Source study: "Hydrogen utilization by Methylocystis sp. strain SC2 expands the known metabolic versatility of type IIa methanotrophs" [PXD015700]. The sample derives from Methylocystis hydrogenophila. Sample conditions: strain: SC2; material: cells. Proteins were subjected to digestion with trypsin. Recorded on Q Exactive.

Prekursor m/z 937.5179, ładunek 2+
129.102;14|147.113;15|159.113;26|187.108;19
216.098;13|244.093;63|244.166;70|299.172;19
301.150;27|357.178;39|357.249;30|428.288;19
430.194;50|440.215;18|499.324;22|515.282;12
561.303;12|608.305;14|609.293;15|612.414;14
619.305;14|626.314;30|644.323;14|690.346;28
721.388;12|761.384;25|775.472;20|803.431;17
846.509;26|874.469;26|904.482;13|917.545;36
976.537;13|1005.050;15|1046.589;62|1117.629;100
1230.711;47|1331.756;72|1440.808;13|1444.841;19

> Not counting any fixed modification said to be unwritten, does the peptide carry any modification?
No, nothing to report.

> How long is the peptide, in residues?
The peptide has 18 residues.

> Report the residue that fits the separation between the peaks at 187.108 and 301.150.
Measured gap 114.042 versus residue mass 114.043: a match to asparagine (N).

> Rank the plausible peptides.
SVNELTLAEAAYLAALPK (99%)

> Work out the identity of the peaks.
y(1)-H2O (129.10), y(1) (147.11), a(2) (159.11), b(2) (187.11), internal NE-CO (216.10), internal NE (244.09), y(2) (244.17), b(3) (301.15), internal NEL (357.18), y(3) (357.25), y(4) (428.29), b(4) (430.19), y(5) (499.32), y(10)-NH3++ (515.28), y(6) (612.41), b(6)-H2O (626.31), b(6) (644.32), y(7) (775.47), y(8) (846.51), y(9) (917.55), y(10) (1046.59), y(11) (1117.63), y(12) (1230.71), y(13) (1331.76), y(14) (1444.84)

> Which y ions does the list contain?
y1, y2, y3, y4, y5, y6, y7, y8, y9, y10, y11, y12, y13 and y14.